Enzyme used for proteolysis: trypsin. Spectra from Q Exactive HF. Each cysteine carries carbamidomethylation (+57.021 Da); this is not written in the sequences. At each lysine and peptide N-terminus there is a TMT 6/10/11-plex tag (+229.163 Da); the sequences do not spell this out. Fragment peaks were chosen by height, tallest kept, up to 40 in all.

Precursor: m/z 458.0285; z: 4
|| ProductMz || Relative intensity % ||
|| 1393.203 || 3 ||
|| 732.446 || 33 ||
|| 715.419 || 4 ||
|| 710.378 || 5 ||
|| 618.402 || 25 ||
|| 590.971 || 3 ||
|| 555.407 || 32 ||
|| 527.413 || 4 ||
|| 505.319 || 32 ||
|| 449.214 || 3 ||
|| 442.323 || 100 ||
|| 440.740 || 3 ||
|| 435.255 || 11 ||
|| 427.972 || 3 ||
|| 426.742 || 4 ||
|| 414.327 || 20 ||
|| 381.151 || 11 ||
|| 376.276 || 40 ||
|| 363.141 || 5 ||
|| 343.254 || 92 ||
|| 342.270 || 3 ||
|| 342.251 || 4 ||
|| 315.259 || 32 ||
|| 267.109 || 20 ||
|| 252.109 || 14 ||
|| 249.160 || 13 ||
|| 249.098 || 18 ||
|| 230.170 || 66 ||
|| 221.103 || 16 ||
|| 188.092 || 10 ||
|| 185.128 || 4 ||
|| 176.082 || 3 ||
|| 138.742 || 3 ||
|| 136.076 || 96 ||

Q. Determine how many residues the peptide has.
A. Length: 11 residues.

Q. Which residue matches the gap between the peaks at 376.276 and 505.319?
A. Subtraction gives 129.043, which matches the residue mass of glutamate (E) (129.043).

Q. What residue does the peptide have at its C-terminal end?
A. Lysine, written K.

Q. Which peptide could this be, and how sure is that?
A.
1. LVLYLEHNLEK [very high]

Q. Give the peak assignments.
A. 136.076: imm Y | 230.170: cleaved tag | 249.098: int. EH-H2O | 252.109: int. HN | 267.109: int. EH | 315.259: a(1) | 343.254: b(1) | 363.141: int. EHN-H2O | 376.276: y(1) | 381.151: int. EHN | 414.327: a(2) | 426.742: y(5)-NH3^2 | 435.255: y(5)^2 | 442.323: b(2) | 505.319: y(2) | 527.413: a(3) | 555.407: b(3) | 618.402: y(3) | 715.419: y(4)-NH3 | 732.446: y(4)

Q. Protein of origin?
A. Prosaposin (Psap, Q61207), residues 448 to 458.

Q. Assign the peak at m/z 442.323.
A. m/z 442.323 is identified as b(2), representing the first 2 residues (LV), charge 1+.